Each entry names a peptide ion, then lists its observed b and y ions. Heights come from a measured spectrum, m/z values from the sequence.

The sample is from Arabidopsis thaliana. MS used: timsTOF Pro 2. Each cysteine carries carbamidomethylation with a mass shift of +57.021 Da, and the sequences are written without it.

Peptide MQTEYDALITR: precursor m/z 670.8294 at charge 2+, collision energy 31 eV
260.106 ... 100 (b2)
839.324 ... 87 (b7)
851.462 ... 55 (y7)
688.399 ... 37 (y6)
980.505 ... 25 (y8)
1081.552 ... 22 (y9)

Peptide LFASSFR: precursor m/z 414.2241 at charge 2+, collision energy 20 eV
567.289 ... 100 (y5)
496.251 ... 75 (y4)
714.357 ... 53 (y6)
261.160 ... 36 (b2)
409.219 ... 35 (y3)
332.197 ... 24 (b3)

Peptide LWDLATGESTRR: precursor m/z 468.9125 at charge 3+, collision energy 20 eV
495.770 ... 100 (y9++)
553.283 ... 98 (y10++)
519.300 ... 67 (y4)
646.323 ... 50 (y11++)
806.411 ... 29 (y7)
990.533 ... 27 (y9)

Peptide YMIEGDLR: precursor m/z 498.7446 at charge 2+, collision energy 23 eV
702.378 ... 100 (y6)
408.195 ... 36 (b3)
288.203 ... 33 (y2)
460.251 ... 33 (y4)
295.111 ... 31 (b2)
589.294 ... 28 (y5)
537.238 ... 23 (b4)
833.419 ... 23 (y7)